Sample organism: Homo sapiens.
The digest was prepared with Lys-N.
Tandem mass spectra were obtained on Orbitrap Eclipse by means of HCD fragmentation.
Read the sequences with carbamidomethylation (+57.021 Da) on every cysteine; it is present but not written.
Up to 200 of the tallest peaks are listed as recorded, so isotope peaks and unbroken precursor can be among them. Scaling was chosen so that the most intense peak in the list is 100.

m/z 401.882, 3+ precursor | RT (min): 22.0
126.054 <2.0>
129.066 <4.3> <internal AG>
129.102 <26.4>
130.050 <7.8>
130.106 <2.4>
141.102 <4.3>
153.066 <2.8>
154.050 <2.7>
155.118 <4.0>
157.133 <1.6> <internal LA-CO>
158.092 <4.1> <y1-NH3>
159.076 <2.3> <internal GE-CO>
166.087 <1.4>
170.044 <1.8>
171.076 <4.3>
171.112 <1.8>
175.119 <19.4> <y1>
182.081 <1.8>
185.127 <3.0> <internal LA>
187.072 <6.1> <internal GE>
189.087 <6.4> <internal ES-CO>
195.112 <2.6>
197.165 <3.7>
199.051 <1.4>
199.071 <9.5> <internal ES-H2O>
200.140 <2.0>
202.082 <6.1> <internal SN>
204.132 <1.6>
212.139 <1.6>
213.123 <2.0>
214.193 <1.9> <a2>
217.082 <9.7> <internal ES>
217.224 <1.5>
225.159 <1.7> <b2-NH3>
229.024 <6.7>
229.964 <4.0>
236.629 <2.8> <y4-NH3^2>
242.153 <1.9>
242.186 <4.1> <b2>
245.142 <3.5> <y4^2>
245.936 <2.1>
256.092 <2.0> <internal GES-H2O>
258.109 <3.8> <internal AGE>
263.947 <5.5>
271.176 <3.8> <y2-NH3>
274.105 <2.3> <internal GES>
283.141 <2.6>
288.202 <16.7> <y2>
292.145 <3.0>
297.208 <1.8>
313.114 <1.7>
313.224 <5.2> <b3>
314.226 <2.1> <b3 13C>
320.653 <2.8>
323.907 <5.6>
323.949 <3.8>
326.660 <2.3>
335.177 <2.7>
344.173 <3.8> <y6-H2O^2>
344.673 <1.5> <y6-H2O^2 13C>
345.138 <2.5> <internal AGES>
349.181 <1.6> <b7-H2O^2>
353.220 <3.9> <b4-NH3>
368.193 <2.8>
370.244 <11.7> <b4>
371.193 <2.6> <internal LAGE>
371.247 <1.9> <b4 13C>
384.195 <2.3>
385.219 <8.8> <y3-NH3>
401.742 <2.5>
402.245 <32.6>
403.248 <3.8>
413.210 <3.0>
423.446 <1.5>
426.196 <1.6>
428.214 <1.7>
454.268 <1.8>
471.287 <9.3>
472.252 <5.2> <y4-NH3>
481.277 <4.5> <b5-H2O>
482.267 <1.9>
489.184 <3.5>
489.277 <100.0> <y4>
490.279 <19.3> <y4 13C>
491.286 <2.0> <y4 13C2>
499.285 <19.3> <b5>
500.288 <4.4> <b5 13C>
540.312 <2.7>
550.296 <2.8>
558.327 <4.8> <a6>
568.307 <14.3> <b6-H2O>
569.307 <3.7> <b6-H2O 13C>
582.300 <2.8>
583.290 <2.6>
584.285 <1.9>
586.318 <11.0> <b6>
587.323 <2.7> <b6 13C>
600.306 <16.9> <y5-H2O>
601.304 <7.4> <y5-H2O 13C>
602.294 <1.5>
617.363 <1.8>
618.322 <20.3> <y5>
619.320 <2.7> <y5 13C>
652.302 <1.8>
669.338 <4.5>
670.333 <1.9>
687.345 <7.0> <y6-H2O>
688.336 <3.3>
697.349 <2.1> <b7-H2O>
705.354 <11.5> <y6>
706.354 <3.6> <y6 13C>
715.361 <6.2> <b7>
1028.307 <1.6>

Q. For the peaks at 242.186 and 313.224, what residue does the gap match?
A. The peaks are 71.038 apart, matching alanine (A) with residue mass 71.037.

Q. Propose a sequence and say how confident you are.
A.
1. KLAGESESNLR	99%

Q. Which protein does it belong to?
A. Transitional endoplasmic reticulum ATPase (VCP, P55072), residues 277 to 287.

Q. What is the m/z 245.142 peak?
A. m/z 245.142: y4^2, the last 4 residues (SNLR), charge 2+.